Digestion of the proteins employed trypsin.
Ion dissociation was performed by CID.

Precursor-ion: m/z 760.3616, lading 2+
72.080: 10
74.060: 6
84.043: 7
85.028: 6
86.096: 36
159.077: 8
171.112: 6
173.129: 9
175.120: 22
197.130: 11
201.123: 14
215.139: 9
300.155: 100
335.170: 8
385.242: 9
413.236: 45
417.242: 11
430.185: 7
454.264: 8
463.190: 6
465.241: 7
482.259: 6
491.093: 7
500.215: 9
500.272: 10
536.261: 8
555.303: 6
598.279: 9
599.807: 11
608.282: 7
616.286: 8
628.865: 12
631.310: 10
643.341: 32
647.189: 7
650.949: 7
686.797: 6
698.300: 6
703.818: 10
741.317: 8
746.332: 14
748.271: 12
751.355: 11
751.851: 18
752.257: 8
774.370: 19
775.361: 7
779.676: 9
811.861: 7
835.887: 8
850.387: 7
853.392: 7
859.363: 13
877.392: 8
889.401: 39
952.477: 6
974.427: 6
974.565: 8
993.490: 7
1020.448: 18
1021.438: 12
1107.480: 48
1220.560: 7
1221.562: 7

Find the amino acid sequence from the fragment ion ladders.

The precursor ion (m/z 760.3616, charge 2+) has a neutral mass of 1518.709 Da.

Start at 19.018 (water plus a proton) and follow the y series from the C-terminus:
y1 175.120: +156.102 = R
y3 417.242: +242.122 = tentatively E + L/I, or K + N, order unknown
y5 643.341: +226.099 = tentatively E + P, order unknown
y6 774.370: +131.029 = M
y7 889.401: +115.031 = D
y8 1020.448: +131.047 = M
y9 1107.480: +87.032 = S
y10 1220.560: +113.080 = L/I
How far from the last y ion to MH+? 299.16 = tentatively L/I + W, order unknown

The b-ion series, read from the N-terminus, with a start of 1.007 (one proton):
b2 171.112: +170.105 = tentatively A + V, or G + L/I, order unknown
b3 300.155: +129.043 = E
b4 413.236: +113.081 = L/I
b5 500.272: +87.036 = S
b6 631.310: +131.038 = M
b7 746.332: +115.022 = D
b8 877.392: +131.060 = M
b9 974.427: +97.035 = P

Across the two ladders, b 974.427 to the complement of y 417.242: 129.05 = E

What the steps support is {170.105}ELSMDMPE{242.122}R; they leave the rest open. Any L could be I.

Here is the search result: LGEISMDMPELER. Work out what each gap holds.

LG accounts for the 170.105 gap (calc. 170.106).
LE accounts for the 242.122 gap (calc. 242.127).
The peptide's calculated mass is 1518.706 Da.

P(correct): 99%
Interpreted peaks: 86.096 (imm. L/I) | 171.112 (b2) | 173.129 (internal IS-CO) | 175.120 (y1) | 201.123 (internal IS) | 300.155 (b3) | 385.242 (a4) | 413.236 (b4) | 417.242 (y3) | 482.259 (b5-H2O) | 500.272 (b5) | 631.310 (b6) | 643.341 (y5) | 703.818 (y12^2) | 746.332 (b7) | 751.355 (precursor-H2O^2) | 751.851 (precursor-NH3^2) | 774.370 (y6) | 859.363 (b8-H2O) | 877.392 (b8) | 889.401 (y7) | 974.427 (b9) | 1020.448 (y8) | 1107.480 (y9) | 1220.560 (y10) | 1221.562 (y10 13C)